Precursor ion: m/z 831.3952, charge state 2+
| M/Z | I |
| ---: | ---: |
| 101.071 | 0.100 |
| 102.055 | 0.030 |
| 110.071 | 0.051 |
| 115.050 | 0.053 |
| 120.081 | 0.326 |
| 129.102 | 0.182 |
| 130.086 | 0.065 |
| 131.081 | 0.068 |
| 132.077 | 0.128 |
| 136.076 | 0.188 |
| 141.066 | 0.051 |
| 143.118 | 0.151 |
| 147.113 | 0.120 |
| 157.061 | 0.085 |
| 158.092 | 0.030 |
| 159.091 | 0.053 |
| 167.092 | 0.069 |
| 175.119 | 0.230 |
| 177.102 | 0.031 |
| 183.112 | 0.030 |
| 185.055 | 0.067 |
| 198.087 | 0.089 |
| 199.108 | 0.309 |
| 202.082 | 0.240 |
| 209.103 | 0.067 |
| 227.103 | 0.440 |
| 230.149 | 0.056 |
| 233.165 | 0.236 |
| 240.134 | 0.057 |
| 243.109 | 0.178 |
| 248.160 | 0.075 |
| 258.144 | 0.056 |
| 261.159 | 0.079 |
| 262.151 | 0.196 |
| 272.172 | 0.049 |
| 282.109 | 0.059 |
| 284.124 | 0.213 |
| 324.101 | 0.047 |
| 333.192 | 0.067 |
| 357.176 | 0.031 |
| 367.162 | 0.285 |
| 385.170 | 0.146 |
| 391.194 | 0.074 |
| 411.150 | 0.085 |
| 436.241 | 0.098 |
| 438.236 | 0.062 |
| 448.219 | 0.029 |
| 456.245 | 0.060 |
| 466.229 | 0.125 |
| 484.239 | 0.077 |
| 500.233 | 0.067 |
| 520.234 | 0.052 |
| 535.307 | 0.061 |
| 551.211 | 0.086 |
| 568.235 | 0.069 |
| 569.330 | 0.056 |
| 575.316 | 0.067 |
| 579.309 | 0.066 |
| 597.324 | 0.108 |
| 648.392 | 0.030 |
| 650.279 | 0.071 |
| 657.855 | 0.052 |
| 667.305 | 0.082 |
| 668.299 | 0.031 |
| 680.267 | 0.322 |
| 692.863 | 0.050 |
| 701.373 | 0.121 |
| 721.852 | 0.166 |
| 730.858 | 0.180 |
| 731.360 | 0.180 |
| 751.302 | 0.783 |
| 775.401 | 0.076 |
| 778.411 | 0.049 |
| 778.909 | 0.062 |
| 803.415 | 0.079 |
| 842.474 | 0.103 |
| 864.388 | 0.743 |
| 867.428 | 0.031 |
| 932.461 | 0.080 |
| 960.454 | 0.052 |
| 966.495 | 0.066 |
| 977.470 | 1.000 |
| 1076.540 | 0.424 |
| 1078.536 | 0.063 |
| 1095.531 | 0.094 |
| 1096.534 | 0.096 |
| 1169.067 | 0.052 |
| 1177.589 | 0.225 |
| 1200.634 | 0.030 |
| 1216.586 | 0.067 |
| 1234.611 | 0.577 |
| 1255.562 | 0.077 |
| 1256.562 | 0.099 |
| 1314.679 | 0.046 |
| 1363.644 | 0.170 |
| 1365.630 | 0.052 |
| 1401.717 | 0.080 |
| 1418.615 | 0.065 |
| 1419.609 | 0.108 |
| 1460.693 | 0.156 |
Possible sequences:
* SNPEGTVLLAC[Carbamidomethyl]EESR (prob. 0.99)
Mods: carbamidomethylation on C11
Molecular formula: C67H112N20O27S
Precursor mass error: +1.9 ppm
Intensity explained: 58%
Cleavages seen: 13 of 14
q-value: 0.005
Specificity: one end was not made by the enzyme
Peak identities: 102.055 (imm. E), 158.092 (y1-17), 175.119 (y1), 185.055 (b2-17), 199.108 (internal PE-28), 202.082 (b2), 227.103 (internal PE), 240.134 (internal GTV-18), 258.144 (internal GTV), 262.151 (y2), 282.109 (b3-17), 284.124 (internal PEG), 385.170 (internal PEGT), 391.194 (y3), 411.150 (b4-17), 484.239 (internal PEGTV), 520.234 (y4), 568.235 (b6-18), 597.324 (internal PEGTVL), 667.305 (b7-18), 680.267 (y5), 721.852 (y13-18^2), 730.858 (y13^2), 731.360 (y13^2 M+1), 751.302 (y6), 864.388 (y7), 960.454 (y8-17), 977.470 (y8), 1076.540 (y9), 1177.589 (y10), 1216.586 (y11-18), 1234.611 (y11), 1363.644 (y12), 1460.693 (y13)

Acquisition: The study looks for circulating Toxoplasma gondii antigens in the serum of mice with acute infection with the virulent RH strain. Serum taken 60 h after challenge was immunoprecipitated with anti-excretory-secretory antigen serum and the pulled-down proteins were identified by LC-MS/MS. The single run holds this one pull-down. Experimental condition: organism: Mus musculus infected with Toxoplasma gondii; material: serum; treatment: infection with T. gondii RH tachyzoites; time: 60 h post-infection; extract: immunoprecipitation with anti-ESA mouse serum, SDS-PAGE. Protease for the digest: trypsin. Instrument of acquisition: Q Exactive HF.